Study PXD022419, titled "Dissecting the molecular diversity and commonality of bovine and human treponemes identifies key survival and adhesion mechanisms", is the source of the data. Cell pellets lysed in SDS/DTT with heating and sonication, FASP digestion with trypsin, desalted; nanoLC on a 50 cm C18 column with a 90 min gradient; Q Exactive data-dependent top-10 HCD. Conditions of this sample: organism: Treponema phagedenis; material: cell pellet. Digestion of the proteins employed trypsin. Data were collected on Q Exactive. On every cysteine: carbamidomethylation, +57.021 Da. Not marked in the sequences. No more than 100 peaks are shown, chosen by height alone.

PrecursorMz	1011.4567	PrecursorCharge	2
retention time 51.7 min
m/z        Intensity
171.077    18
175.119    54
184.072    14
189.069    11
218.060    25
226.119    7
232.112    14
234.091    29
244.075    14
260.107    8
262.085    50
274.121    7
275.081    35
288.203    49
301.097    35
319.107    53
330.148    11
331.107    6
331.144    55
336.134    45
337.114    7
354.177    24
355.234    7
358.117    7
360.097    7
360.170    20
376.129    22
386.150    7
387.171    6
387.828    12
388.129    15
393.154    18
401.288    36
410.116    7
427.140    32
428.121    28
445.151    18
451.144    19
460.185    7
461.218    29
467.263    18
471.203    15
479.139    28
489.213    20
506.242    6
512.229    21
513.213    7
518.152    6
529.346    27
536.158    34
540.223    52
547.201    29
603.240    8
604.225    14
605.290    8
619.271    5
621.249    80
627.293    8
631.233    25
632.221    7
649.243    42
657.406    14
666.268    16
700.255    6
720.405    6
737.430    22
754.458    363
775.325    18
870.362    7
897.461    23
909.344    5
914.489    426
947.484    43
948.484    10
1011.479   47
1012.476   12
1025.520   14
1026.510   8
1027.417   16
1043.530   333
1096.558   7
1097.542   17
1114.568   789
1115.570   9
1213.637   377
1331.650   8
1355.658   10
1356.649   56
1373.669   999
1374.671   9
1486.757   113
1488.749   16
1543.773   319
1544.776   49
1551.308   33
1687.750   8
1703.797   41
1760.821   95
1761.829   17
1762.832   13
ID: CTGCGICVAECPQQILR - confident, 99%
PTMs: only the fixed ones
Molecular formula: C80H136N26O27S4
Theoretical neutral mass: 2020.8951 Da
Intensity explained: 87%
Backbone bonds with an ion: 15 of 16
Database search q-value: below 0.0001
Observed mass: 2020.899 Da
Assigned peaks: y1 175.119; internal GC 218.060; internal PQ 226.119; internal CV-CO 232.112; a2 234.091; b2-H2O 244.075; internal CV 260.107; b2 262.085; internal IC 274.121; internal GCG 275.081; y2 288.203; b3-H2O 301.097; b3 319.107; internal CGI 331.144; internal PQQ 354.177; internal QIL 355.234; internal TGCG 376.129; internal CPQ 386.150; y3 401.288; a4 451.144; internal CVAE 460.185; internal PQQI 467.263; b4 479.139; b5-H2O 518.152; y4 529.346; b5 536.158; a6 621.249; b6-H2O 631.233; b6 649.243; y5 657.406; y6-NH3 737.430; y6 754.458; y7-NH3 897.461; y7 914.489; y8-H2O 1025.520; y8-NH3 1026.510; y8 1043.530; y9-H2O 1096.558; y9-NH3 1097.542; y9 1114.568; y9 iso1 1115.570; y10 1213.637; y11-H2O 1355.658; y11-NH3 1356.649; y11 1373.669; y11 iso1 1374.671; y12 1486.757; y13 1543.773; y13 iso1 1544.776; y14 1703.797; y15 1760.821; y15 iso1 1761.829; y15 iso2 1762.832